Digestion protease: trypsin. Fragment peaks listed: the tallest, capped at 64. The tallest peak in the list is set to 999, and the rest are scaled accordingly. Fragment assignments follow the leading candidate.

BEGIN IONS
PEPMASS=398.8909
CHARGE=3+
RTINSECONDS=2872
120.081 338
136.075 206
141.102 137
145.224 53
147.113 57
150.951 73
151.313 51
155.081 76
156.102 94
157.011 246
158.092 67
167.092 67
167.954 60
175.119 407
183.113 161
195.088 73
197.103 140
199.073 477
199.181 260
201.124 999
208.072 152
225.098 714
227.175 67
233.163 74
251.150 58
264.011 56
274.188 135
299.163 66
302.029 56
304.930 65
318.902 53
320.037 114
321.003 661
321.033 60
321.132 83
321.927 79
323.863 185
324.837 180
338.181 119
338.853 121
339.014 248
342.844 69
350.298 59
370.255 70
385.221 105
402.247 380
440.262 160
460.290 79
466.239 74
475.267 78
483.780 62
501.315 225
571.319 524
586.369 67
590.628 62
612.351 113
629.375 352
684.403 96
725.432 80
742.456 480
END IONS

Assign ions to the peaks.
- y1 +R, 175.119
- y2 +V, 274.188
- y3 +Q, 402.247
- y4 +V, 501.315
- y5 +Q, 629.375
- y6 +L, 742.456
- y7 2+ +H, 440.262
- y8 2+ +S, 483.780
- y1-NH3, 158.092
- y3-NH3, 385.221
- y5-NH3, 612.351
- y6-NH3, 725.432
- y8-NH3 2+, 475.267
- a2, 201.124
- int(LSH), 338.181
- int(SHLQ), 466.239

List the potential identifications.
DLSHLQVQVR 0.99

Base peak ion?
m/z 201.124 is due to a2, that is, the first 2 residues (DL), charge 1+, minus CO.